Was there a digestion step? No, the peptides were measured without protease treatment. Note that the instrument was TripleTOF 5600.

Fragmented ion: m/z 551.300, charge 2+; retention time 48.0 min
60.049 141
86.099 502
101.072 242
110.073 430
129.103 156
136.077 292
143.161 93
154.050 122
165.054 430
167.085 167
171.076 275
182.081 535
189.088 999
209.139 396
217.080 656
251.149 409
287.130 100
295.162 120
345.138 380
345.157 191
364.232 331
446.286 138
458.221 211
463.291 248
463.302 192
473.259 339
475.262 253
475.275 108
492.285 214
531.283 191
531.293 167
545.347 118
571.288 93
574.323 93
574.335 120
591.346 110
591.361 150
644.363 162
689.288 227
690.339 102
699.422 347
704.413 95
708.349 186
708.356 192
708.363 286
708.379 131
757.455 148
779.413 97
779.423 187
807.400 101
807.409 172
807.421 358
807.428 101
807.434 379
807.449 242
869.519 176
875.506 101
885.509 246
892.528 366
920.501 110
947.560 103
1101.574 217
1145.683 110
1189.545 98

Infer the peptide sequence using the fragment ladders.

With m/z 551.300 and charge 2+, the precursor has a neutral mass of 1100.585 Da.

Stepping through the y ions from the C-terminus, beginning from water plus a proton (19.018):
y1 182.081: +163.063 = Y
y2 295.162: +113.081 = L/I
y4 531.293: +236.131 = possibly H + V
y5 644.363: +113.070 = L/I
y6 757.455: +113.092 = L/I
y7 885.509: +128.054 = Q
Last y -> MH+ (whole peptide): 216.08 = possibly C + L/I, or D + T, or E + S

Stepping through the b ions from the N-terminus, beginning from a proton (1.007):
b2 217.080: +216.073 = possibly D + T, or E + S
b3 345.138: +128.058 = Q
b4 458.221: +113.083 = L/I
b6 708.363: +250.142 = possibly H + L/I
b7 807.434: +99.071 = V
b8 920.501: +113.067 = L/I
What is left from the last b ion to MH+ less water: 163.08 = Y

Given the precursor mass, the b ion at 708.363 and the y ion at 531.293 break bonds that are 137.06 apart: H

Sequence with mass gaps: [216.073 Da]QLLHVLY. Mass does not tell L from I, so L stands for either.

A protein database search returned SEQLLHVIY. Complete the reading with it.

SE accounts for the 216.073 gap (calc. 216.075).
Peptide mass: 1100.587 Da (calculated).

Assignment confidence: 99%
Annotated peaks:
- 182.081: y(1)
- 295.162: y(2)
- 531.293: y(4)
- 644.363: y(5)
- 757.455: y(6)
- 885.509: y(7)
- 217.080: b(2)
- 345.138: b(3)
- 458.221: b(4)
- 708.363: b(6)
- 807.434: b(7)
- 920.501: b(8)
- 189.088: a(2)
- 364.232: int LLH
- 463.302: int LLHV
- 110.073: H immonium
- 136.077: Y immonium